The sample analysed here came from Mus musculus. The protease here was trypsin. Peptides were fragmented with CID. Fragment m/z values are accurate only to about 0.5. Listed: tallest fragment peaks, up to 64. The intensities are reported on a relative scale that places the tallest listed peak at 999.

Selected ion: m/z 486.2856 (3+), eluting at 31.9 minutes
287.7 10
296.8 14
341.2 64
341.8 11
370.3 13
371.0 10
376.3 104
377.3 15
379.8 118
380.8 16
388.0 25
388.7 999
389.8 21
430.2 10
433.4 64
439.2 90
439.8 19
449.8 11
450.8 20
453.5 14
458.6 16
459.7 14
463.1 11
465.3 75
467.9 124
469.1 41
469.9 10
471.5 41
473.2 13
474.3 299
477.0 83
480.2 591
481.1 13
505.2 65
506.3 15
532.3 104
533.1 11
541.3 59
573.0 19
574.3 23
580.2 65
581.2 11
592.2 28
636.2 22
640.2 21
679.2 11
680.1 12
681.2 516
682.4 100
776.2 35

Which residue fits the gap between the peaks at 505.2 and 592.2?
The spacing of 87.0 matches serine (S), whose residue mass is 87.0.

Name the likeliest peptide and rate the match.
1. (+229.16)-GPPVTPSSEK(+229.16) (high)

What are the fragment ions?
m/z 376.3: y1
m/z 505.2: y2
m/z 592.2: y3
m/z 776.2: y5
m/z 388.7: y5++
m/z 439.2: y6++
m/z 580.2: b4
m/z 681.2: b5
m/z 341.2: b5++
m/z 477.0: b8++
m/z 541.3: b9++
m/z 574.3: y3-H2O
m/z 379.8: y5-H2O++
m/z 467.9: b8-H2O++
m/z 532.3: b9-H2O++
m/z 480.2: parent-H2O+++
m/z 377.3: y1 iso1
m/z 506.3: y2 iso1
m/z 581.2: b4 iso1
m/z 682.4: b5 iso1